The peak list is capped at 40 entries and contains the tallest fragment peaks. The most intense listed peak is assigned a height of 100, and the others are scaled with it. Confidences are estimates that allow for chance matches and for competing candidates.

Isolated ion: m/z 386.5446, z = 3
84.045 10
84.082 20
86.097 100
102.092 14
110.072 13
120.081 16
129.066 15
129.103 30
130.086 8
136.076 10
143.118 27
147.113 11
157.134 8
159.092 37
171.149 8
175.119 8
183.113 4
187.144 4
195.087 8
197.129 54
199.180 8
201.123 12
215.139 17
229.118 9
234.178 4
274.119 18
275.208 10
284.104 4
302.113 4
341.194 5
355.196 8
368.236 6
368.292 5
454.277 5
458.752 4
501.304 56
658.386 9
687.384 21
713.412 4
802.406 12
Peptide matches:
* EILDWPEKK (99%)
Molecular formula: C54H84N12O16 | Monoisotopic mass: 1156.6128 Da | Error: -0.7 ppm | Intensity explained: 61% | Bond coverage: 5 of 8 | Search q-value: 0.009 | Precursor neutral mass: 1156.612 Da
Assignments:
84.045 10 imm E-H2O
84.082 20 imm K-NH3
86.097 100 imm L/I
102.092 14 n/a
110.072 13 n/a
120.081 16 n/a
129.066 15 n/a
129.103 30 y1-H2O
130.086 8 y1-NH3
136.076 10 n/a
143.118 27 n/a
147.113 11 y1
157.134 8 n/a
159.092 37 imm W
171.149 8 n/a
175.119 8 n/a
183.113 4 n/a
187.144 4 n/a
195.087 8 n/a
197.129 54 n/a
199.180 8 n/a
201.123 12 LD-CO internal
215.139 17 a2
229.118 9 LD internal
234.178 4 n/a
274.119 18 DW-CO internal
275.208 10 y2
284.104 4 n/a
302.113 4 DW internal
341.194 5 n/a
355.196 8 PEK internal
368.236 6 n/a
368.292 5 n/a
454.277 5 n/a
458.752 4 n/a
501.304 56 y4
658.386 9 n/a
687.384 21 y5
713.412 4 n/a
802.406 12 y6

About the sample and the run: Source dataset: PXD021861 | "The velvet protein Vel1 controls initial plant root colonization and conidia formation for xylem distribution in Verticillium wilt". In terms of species, the sample is from Verticillium dahliae JR2. Conditions of this sample: strain: JR2; material: mycelium; medium: potato dextrose medium; time: 72 h growth; extract: GFP-Trap affinity pull-down. Proteins were digested with trypsin. Mass spectrometer: Q Exactive HF. Note that fragments of known charge are reported as if singly charged.